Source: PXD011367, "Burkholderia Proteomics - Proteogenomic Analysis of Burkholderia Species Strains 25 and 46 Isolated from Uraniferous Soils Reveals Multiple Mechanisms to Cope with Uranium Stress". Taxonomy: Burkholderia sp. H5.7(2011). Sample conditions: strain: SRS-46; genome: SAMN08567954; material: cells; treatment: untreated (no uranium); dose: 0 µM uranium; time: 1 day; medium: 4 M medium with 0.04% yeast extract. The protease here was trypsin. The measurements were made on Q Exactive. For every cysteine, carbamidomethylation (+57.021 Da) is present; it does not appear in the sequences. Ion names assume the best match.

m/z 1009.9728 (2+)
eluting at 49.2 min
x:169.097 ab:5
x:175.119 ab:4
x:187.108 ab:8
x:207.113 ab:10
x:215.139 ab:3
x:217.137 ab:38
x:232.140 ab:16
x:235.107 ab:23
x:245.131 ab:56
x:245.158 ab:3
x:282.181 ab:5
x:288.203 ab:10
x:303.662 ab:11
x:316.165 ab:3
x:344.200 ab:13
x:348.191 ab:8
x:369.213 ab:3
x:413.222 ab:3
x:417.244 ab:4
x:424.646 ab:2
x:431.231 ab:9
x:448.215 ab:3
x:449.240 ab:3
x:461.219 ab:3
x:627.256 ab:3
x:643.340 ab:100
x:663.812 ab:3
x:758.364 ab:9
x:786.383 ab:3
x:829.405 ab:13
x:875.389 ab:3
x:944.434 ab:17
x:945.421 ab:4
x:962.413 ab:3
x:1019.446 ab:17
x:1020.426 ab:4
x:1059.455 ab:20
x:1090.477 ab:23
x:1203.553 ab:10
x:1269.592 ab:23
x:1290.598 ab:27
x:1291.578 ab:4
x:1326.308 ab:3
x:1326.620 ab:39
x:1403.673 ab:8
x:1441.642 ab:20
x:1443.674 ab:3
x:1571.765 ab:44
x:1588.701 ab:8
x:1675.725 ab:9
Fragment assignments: 175.119 y(1); 288.203 y(2); 417.244 y(3); 643.340 y(5); 758.364 y(6); 829.405 y(7); 1269.592 y(11); 1326.620 y(12); 663.812 y(12)^2+; 1441.642 y(13); 1588.701 y(14); 1675.725 y(15); 245.131 b(2); 344.200 b(3); 431.231 b(4); 413.222 b(4)-H2O; 217.137 a(2); 169.097 int(VS-H2O); 187.108 int(VS)
Peptide: MLVSFDGPVDEADPEELR (prob. 98%)
Modifications: none | Mass error: +0.4 ppm | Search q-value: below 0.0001 | Protein match: Uncharacterized protein (BGV66_11455, A0A107AXG0)
Likely also present: YALTPALSLAGSYTYTDGR (2+), giving 232.140 y(2); 235.107 b(2); 348.191 b(3); 448.215 y(4); 449.240 b(4); 875.389 y(7); 962.413 y(8); 1019.446 y(9); 1090.477 y(10); 1290.598 y(12); 1403.673 y(13); 1571.765 y(15)